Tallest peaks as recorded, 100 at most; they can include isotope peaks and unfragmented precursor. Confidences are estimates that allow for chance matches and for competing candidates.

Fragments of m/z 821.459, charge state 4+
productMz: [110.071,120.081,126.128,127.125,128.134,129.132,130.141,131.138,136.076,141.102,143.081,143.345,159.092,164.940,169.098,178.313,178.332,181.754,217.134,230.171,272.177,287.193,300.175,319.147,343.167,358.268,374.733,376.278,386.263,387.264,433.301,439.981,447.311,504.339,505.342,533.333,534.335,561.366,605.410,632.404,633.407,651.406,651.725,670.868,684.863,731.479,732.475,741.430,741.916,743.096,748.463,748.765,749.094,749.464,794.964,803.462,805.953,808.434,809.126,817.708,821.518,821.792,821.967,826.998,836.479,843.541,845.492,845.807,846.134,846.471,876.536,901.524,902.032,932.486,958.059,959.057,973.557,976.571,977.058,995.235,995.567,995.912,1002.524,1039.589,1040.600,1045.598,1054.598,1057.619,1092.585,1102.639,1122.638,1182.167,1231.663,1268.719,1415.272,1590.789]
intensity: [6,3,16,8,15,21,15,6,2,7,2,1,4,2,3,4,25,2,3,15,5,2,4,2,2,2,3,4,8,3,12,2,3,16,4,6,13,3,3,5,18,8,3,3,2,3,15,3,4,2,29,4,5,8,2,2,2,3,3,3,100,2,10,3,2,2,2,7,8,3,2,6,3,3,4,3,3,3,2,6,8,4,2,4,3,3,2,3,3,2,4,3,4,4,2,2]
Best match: IWDTTQK(+229.16)EHLLK(+229.16)YEYQPFAGK(+229.16)
Probability: 0.99
Modified residues: a TMT 6/10/11-plex tag on K7, a TMT 6/10/11-plex tag on K12 and a TMT 6/10/11-plex tag on K21 | Share of listed intensity explained: 46% | Bond coverage: 12 of 20 | Observed mass: 3281.807 Da
What each peak is: 376.278 -> y(1), 433.301 -> y(2), 504.339 -> y(3), 651.406 -> y(4), 748.463 -> y(5), 374.733 -> y(5)++, 876.536 -> y(6), 1039.589 -> y(7), 901.524 -> y(11)++, 958.059 -> y(12)++, 995.235 -> y(19)+++, 300.175 -> b(2), 1231.663 -> b(8), 684.863 -> b(9)++, 976.571 -> b(12)++, 1122.638 -> b(14)++, 748.765 -> b(14)+++, 845.807 -> b(16)+++, 358.268 -> y(1)-H2O, 836.479 -> y(10)-NH3++, 272.177 -> a(2), 110.071 -> imm. H, 120.081 -> imm. F, 136.076 -> imm. Y, 159.092 -> imm. W, 230.171 -> tag ion, 126.128 -> tag reporter, 127.125 -> tag reporter, 128.134 -> tag reporter, 129.132 -> tag reporter, 130.141 -> tag reporter, 131.138 -> tag reporter, 505.342 -> y(3) M+1, 749.094 -> b(14)+++ M+1, 749.464 -> y(5) M+1, 846.134 -> b(16)+++ M+1, 846.471 -> b(16)+++ M+2, 902.032 -> y(11)++ M+1, 995.567 -> y(19)+++ M+1, 1040.600 -> y(7) M+1

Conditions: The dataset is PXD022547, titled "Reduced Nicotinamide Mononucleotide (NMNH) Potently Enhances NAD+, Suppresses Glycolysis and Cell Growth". The sample was sourced from Homo sapiens. Proteins were cut into peptides with trypsin. For these measurements the instrument was Orbitrap Fusion Lumos and fragmentation was done by HCD.